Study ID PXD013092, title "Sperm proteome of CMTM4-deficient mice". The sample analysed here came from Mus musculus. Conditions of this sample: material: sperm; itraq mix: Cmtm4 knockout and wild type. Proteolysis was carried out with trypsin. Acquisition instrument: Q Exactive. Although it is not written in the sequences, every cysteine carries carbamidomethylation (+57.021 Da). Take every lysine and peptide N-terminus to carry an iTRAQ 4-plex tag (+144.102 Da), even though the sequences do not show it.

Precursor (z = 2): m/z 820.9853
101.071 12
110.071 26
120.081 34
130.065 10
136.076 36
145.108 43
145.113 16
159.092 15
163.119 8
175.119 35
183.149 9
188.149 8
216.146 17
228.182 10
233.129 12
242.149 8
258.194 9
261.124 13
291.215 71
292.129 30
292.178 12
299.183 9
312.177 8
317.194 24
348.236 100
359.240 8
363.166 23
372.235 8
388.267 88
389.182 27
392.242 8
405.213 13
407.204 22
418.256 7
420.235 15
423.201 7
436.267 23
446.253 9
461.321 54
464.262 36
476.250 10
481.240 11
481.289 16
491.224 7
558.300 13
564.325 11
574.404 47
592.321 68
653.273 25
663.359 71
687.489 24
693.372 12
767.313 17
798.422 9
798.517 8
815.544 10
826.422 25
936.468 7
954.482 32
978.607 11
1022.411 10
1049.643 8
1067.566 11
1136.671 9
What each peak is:
mz,ion
291.215,y1 +K
348.236,y2 +G
461.321,y3 +I
574.404,y4 +L
687.489,y5 +I
815.544,y6 +Q
978.607,y7 +Y
1049.643,y8 +A
216.146,b1 +A
317.194,b2 +T
464.262,b3 +F
592.321,b4 +Q
663.359,b5 +A
826.422,b6 +Y
954.482,b7 +Q
1067.566,b8 +I
798.517,y6-NH3
299.183,b2-H2O
446.253,b3-H2O
936.468,b7-H2O
188.149,a1
436.267,a3
564.325,a4
798.422,a6
242.149,internal-QI
292.129,internal-YQ
363.166,internal-QAY
405.213,internal-YQI
476.250,internal-AYQI
491.224,internal-QAYQ
101.071,immonium Q
120.081,immonium F
136.076,immonium Y
145.108,tag ion
Proposed peptide: ATFQAYQILIGK
Conf.: 99%
Other possibilities: -
PTMs: only the fixed ones | Precursor error: +1.2 ppm | From protein: Annexin A13 (Anxa13, Q99JG3) | Location: 208-219 | Measured neutral mass: 1639.956 Da | Residues the ladder does not order: none